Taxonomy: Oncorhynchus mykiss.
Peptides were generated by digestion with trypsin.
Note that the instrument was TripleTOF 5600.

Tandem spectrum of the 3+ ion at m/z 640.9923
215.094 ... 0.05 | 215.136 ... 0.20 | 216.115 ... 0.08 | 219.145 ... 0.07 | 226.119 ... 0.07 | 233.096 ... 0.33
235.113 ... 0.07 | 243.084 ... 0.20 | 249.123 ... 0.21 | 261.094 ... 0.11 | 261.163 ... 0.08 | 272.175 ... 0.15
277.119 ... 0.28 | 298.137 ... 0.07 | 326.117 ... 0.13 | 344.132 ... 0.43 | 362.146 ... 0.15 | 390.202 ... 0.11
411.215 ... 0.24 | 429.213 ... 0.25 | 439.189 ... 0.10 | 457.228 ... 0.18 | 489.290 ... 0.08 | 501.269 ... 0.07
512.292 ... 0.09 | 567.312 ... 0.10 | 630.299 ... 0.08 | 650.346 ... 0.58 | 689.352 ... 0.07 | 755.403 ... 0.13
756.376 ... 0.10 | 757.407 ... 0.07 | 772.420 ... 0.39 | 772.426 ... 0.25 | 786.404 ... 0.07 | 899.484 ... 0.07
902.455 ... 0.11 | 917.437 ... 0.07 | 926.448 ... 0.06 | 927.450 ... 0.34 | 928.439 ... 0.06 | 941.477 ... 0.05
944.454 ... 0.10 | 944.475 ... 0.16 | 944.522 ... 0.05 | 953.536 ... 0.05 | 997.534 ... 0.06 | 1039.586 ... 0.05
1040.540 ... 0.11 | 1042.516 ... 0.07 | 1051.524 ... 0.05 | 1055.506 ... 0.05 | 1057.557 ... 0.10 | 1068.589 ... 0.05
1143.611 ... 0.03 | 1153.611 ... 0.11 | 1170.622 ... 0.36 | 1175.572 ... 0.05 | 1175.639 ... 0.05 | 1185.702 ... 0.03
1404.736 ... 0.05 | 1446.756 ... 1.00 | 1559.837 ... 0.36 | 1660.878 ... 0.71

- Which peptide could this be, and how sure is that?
  EMTIFELLGDGWTRPR 99%

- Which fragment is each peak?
  233.096 = a(2)+ | 243.084 = b(2)-H2O+ | 249.123 = int FE-CO | 261.094 = b(2)+ | 261.163 = int IF | 272.175 = y(2)+ | 277.119 = int FE | 344.132 = b(3)-H2O+ | 390.202 = int IFE | 512.292 = y(4)-NH3+ | 650.346 = y(11)++ | 755.403 = y(6)-NH3+ | 772.420 = y(6)+ | 926.448 = y(8)-H2O+ | 927.450 = y(8)-NH3+ | 944.475 = y(8)+ | 1040.540 = y(9)-NH3+ | 1057.557 = y(9)+ | 1153.611 = y(10)-NH3+ | 1170.622 = y(10)+ | 1446.756 = y(12)+ | 1559.837 = y(13)+ | 1660.878 = y(14)+

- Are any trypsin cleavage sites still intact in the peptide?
  It has none.